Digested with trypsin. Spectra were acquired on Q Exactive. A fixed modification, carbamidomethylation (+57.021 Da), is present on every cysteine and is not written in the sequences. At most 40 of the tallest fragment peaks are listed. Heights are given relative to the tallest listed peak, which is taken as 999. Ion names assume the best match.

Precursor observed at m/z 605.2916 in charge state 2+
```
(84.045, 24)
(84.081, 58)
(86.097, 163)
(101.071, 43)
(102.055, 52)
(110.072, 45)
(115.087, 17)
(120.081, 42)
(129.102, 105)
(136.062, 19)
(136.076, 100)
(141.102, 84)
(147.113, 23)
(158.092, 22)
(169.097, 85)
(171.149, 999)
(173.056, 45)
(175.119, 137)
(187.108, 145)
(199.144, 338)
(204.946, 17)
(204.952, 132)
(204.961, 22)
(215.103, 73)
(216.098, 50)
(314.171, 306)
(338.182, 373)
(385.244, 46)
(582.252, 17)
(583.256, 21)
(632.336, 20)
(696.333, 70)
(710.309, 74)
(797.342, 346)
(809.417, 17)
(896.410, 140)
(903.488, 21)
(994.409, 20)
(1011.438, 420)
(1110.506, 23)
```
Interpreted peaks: 84.05 (immonium E-H2O); 101.07 (immonium Q); 102.06 (immonium E); 136.08 (immonium Y); 158.09 (y1-NH3+); 169.10 (internal VS-H2O); 171.15 (a2+); 175.12 (y1+); 187.11 (internal VS); 199.14 (b2+); 215.10 (internal VD); 216.10 (internal SQ); 314.17 (b3+); 338.18 (y2+); 582.25 (y4+); 710.31 (y5+); 797.34 (y6+); 896.41 (y7+); 994.41 (y8-NH3+); 1011.44 (y8+); 1110.51 (y9+)
Peptide candidates: {"VVDVSQEDYR": "firm"}
PTMs: none; Calculated mass: 1208.5673 Da; Intensity explained: 80%; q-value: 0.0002; Neutral mass: 1208.569 Da; Order not shown by the fragments: E7-D8